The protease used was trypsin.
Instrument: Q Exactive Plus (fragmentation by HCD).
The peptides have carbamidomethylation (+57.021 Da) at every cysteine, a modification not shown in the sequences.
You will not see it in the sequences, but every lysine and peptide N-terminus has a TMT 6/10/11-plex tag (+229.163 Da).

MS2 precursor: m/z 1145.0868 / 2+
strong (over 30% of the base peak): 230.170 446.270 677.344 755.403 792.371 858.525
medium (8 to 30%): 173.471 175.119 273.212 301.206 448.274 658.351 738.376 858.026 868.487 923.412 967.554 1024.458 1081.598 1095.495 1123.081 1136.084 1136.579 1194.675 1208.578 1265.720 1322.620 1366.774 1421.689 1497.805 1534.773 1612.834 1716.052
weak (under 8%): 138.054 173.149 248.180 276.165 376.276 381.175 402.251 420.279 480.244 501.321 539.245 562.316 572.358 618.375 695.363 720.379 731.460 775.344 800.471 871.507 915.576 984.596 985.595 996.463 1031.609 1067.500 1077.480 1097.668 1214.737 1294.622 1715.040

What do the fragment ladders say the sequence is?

Precursor neutral mass is 2288.159 Da (m/z 1145.0868, charge state 2+).

y ladder as read from the C-terminus, with water plus a proton (19.018) as the base:
y1 175.119: +156.101 = R
y2 276.165: +101.046 = T
y4 446.270: +170.105 = possibly A + V, or G + L/I (order not shown)
y6 658.351: +212.081 = possibly D + P (order not shown)
y7 755.403: +97.052 = P
y8 868.487: +113.084 = L/I
y9 967.554: +99.067 = V
y10 1081.598: +114.044 = N
y11 1194.675: +113.077 = L/I
y12 1265.720: +71.045 = A
y13 1366.774: +101.054 = T
y14 1497.805: +131.031 = M
y15 1612.834: +115.029 = D
Taking the last y ion from MH+ leaves 676.33 = a stretch of undetermined residues

b series (read from the N-terminus; start 1.007, a proton):
b1 301.206: +300.199 = A with the terminal +229.16
b2 448.274: +147.068 = F
b3 562.316: +114.042 = N
b4 677.344: +115.028 = D
b5 792.371: +115.027 = D
b6 923.412: +131.041 = M
b7 1024.458: +101.046 = T
b8 1095.495: +71.037 = A
b9 1208.578: +113.083 = L/I
b10 1322.620: +114.042 = N
b11 1421.689: +99.069 = V
b12 1534.773: +113.084 = L/I

Result: AFNDDMTALNVLP{212.081}{170.105}TR, incomplete where a mass is shown. Any L could be I.

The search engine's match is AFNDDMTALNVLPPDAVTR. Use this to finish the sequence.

212.081 = PD (calculated 212.080)
170.105 = AV (calculated 170.106)
Calculated mass 2288.167 Da; observed 2288.159 Da.

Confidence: 99%
Peaks accounted for: y1 175.119 | intact tag 230.170 | a1 273.212 | y2 276.165 | b1 301.206 | int(PPDA) 381.175 | a2 420.279 | y4 446.270 | b2 448.274 | int(PPDAV) 480.244 | b3 562.316 | y6 658.351 | b4 677.344 | y7-NH3 738.376 | y7 755.403 | b5-NH3 775.344 | b5 792.371 | y8 868.487 | b6 923.412 | y9 967.554 | a7 996.463 | b7 1024.458 | a8 1067.500 | b8-H2O 1077.480 | y10 1081.598 | b8 1095.495 | p-H2O++ 1136.084 | p-NH3++ 1136.579 | y11 1194.675 | b9 1208.578 | y12 1265.720 | a10 1294.622 | b10 1322.620 | y13 1366.774 | b11 1421.689 | y14 1497.805 | b12 1534.773 | y15 1612.834